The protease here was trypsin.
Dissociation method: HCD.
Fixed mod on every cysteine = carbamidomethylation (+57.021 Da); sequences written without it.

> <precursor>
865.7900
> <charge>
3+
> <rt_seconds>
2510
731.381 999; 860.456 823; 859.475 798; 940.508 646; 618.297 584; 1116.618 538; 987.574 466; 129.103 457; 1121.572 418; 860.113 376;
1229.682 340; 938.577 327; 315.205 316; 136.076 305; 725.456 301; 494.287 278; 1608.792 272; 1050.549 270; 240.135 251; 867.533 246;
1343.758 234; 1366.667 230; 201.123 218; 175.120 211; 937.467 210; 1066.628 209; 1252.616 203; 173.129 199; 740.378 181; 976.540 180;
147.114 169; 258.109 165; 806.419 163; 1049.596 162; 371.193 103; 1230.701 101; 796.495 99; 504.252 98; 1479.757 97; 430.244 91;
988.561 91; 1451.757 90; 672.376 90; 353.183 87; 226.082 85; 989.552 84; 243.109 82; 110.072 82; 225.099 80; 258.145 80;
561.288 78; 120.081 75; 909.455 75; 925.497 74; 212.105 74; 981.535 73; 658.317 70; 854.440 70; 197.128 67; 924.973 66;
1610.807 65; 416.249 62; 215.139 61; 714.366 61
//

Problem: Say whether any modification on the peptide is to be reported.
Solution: No modification to report.

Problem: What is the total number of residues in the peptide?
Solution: 22 residues in total.

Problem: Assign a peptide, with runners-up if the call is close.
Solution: {"SLSFRSQMLAMNIEKKLNQNSR": "99%"}

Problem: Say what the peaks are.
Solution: 731.38 y6, 859.48 y7, 618.30 y5, 1116.62 y9, 987.57 y8, 1121.57 b10, 860.11 parent-17^3, 1229.68 y10, 494.29 y8^2, 1608.79 b14, 1050.55 b9, 240.14 internal EK-18, 1343.76 y11, 1366.67 b12, 201.12 b2, 175.12 y1, 937.47 b8, 1252.62 b11, 173.13 a2, 740.38 b13^2, 806.42 b7, 504.25 y4, 1479.76 b13, 430.24 y7^2, 1451.76 a13, 672.38 y11^2, 989.55 b17^2, 243.11 internal NQ, 258.15 internal EK, 561.29 b10^2, 120.08 immonium F, 714.37 y6-17

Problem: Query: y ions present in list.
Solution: y1, y4, y5, y6, y7, y8, y9, y10 and y11.

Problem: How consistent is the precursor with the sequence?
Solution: The calculated m/z comes out at 865.7880, for an error of +2.3 ppm.

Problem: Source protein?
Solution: Eukaryotic translation initiation factor 3 subunit E (EIF3E, P60228), residues 410 to 431.

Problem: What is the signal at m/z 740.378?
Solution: Ion: b13^2. m/z: 740.378. Corresponds to the first 13 residues (SLSFRSQMLAMNI), charge 2+.